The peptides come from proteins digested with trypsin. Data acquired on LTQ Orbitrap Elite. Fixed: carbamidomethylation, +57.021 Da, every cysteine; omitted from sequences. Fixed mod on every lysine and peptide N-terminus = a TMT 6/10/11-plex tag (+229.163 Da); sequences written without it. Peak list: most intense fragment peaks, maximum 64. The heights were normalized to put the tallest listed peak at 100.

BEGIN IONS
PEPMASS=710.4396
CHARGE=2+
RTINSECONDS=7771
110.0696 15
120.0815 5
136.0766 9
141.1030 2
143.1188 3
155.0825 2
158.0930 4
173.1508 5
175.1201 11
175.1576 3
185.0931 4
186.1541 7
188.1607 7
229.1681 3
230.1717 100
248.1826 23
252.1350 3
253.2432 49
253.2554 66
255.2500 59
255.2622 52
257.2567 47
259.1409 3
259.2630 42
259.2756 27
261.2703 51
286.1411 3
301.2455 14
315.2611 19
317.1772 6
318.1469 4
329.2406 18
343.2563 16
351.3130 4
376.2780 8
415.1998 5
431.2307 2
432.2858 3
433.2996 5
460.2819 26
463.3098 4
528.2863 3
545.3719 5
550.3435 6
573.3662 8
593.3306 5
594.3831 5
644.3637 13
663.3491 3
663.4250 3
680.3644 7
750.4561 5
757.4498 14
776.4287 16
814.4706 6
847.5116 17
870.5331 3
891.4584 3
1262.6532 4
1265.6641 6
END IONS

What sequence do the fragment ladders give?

The precursor is at m/z 710.4396, its charge is 2+, and its neutral mass is 1418.865 Da.

y ladder from the C-terminus, baseline water + proton = 19.018:
y1 376.2780: +357.2602 = K(+229.16)
y2 463.3098: +87.0318 = S
y3 550.3435: +87.0337 = S
y4 663.4250: +113.0815 = L/I
y5 750.4561: +87.0311 = S
y6 847.5116: +97.0555 = P
MH+ minus the last y ion: 572.36 = residues left unassigned

b series, read from the N-terminus, starting from a proton (1.007):
b1 329.2406: +328.2333 = V with the terminal +229.16
b2 460.2819: +131.0413 = M
b3 573.3662: +113.0843 = L/I
b5 757.4498: +184.0836 = perhaps P + S (order unknown)
b6 870.5331: +113.0833 = L/I
From the last b ion to the whole peptide (MH+, less water): 531.33 = residues left unassigned

This spectrum was matched to VMLPSLSSK, which has a computed mass of 1418.857 Da. The mass differences alone cannot distinguish L from I.

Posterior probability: 0.99
Annotated peaks: whole tag (230.17), a1 (301.25), b1 (329.24), y1 (376.28), a2 (432.29), b2 (460.28), y2 (463.31), a3 (545.37), y3 (550.34), b3 (573.37), y4 (663.43), y5 (750.46), b5 (757.45), y6 (847.51), b6 (870.53)